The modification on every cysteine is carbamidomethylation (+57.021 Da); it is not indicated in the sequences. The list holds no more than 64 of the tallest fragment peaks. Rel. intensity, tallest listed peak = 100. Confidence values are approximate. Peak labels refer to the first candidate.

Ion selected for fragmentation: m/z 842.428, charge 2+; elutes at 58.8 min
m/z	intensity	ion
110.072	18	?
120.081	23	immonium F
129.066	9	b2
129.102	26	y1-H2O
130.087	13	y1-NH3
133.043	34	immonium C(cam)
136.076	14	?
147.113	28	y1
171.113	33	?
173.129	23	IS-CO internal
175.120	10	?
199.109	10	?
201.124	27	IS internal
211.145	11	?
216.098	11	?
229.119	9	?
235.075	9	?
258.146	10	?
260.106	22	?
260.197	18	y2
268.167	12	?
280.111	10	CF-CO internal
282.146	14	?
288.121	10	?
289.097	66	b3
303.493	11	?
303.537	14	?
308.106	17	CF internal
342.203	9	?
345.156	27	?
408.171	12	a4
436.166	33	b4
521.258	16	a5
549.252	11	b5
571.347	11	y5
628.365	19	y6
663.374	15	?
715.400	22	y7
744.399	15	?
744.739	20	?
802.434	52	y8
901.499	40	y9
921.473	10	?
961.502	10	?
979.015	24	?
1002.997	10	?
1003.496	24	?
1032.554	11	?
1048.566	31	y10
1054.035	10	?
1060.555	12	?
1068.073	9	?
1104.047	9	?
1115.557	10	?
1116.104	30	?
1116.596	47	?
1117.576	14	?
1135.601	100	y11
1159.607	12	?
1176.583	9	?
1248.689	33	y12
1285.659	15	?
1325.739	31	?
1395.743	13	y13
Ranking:
1. GACFISFVSSGPDVLK (0.99)
PTMs: only the fixed ones; Elemental formula: C76H118N18O23S; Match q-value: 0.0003; From protein: Aminopeptidase (KB449_16580, A0ABT6TIN9); Measured neutral mass: 1682.841 Da

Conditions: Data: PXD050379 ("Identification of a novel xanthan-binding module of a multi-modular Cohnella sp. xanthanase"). Sample from Cohnella sp. Sample details: strain: 56 VKM B-36720; genome: JAZDQE000000000; material: culture supernatant (secretome); extract: in-gel tryptic digest. The proteins were cleaved with trypsin. Spectra were recorded on Q Exactive HF using HCD fragmentation.